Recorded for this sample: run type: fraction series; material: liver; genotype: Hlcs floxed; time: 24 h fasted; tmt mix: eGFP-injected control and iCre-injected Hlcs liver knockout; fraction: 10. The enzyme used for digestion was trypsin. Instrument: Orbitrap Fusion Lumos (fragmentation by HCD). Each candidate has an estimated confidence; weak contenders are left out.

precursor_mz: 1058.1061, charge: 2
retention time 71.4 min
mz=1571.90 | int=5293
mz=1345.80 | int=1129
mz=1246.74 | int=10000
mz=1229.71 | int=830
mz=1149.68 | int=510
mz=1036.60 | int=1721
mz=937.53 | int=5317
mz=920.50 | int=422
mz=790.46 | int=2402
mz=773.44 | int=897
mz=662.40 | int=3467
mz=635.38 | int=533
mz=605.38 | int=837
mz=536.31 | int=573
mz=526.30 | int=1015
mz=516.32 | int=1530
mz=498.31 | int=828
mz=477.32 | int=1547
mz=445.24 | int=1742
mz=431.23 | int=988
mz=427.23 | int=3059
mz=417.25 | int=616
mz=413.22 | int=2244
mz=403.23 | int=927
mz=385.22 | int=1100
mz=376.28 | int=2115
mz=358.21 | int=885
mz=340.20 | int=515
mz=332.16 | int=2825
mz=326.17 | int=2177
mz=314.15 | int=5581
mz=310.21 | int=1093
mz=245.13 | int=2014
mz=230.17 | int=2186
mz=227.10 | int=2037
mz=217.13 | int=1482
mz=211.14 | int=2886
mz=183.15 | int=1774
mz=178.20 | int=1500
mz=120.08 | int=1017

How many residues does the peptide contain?
17 amino acid residues.

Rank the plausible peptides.
IPFSVPEVPLVFQGQTK[+229.1629]
How sure: very high

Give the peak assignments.
y9 1246.74, internal PFS-H2O 314.15, y6 937.53, y12 1571.90, y4 662.40, b4-H2O 427.23, b2 211.14, internal PFS 332.16, y5 790.46, whole tag 230.17, internal VPE 326.17, y1 376.28, internal PE 227.10, internal PF 245.13, a2 183.15, b4 445.24, y7 1036.60, y2 477.32, internal PF-CO 217.13, y10 1345.80, internal VPL 310.21, imm(F) 120.08, b5-H2O 526.30, internal PFSV 431.23, y5-NH3 773.44, b3 358.21, y3 605.38, y9-NH3 1229.71, a4 417.25, internal PEVPL 536.31, internal PEVPLV 635.38, b3-H2O 340.20, y8 1149.68, y6-NH3 920.50